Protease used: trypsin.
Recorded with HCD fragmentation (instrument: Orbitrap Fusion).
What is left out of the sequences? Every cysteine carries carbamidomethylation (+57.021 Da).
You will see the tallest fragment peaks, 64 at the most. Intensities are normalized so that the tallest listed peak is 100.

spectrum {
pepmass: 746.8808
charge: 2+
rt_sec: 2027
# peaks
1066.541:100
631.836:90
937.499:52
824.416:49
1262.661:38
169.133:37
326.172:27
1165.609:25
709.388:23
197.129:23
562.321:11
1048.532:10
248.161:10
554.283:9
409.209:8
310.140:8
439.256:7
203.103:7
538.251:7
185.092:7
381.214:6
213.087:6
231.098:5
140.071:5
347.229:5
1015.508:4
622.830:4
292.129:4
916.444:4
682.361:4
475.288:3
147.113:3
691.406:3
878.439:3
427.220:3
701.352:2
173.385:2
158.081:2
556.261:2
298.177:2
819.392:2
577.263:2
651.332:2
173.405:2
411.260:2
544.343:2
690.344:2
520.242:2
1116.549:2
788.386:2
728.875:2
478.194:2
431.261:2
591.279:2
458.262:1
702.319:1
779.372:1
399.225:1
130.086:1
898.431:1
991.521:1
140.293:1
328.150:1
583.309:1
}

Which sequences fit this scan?
ETPVELDFSQVTK 99%

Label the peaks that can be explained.
y1 147.113 | y2 248.161 | y3 347.229 | y4 475.288 | y5 562.321 | y6 709.388 | y7 824.416 | y8 937.499 | y9 1066.541 | y10 1165.609 | y10++ 583.309 | y11 1262.661 | y11++ 631.836 | y12++ 682.361 | b2 231.098 | b3 328.150 | b4 427.220 | b5 556.261 | y1-NH3 130.086 | y4-NH3 458.262 | y9-H2O 1048.532 | y11-H2O++ 622.830 | b2-H2O 213.087 | b3-H2O 310.140 | b4-H2O 409.209 | b5-H2O 538.251 | b6-H2O 651.332 | a2 203.103 | a4 399.225 | internal PV-CO 169.133 | internal PV 197.129 | internal TPV 298.177 | internal PVE 326.172 | internal PVEL 439.256 | internal DFSQ 478.194 | internal PVELD 554.283 | internal PVELDF 701.352

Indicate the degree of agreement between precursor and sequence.
Compared with the calculated m/z (746.8801), the error amounts to +0.9 ppm.

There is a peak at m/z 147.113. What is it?
The signal at m/z 147.113 is annotated y1: the last residue (K), charge 1+.

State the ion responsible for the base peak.
m/z 1066.541 is assigned as y9, that is, the last 9 residues (ELDFSQVTK), charge 1+.

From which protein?
Transcription termination/antitermination protein NusG (nusG, A0A0D8FWQ0), residues 244 to 256.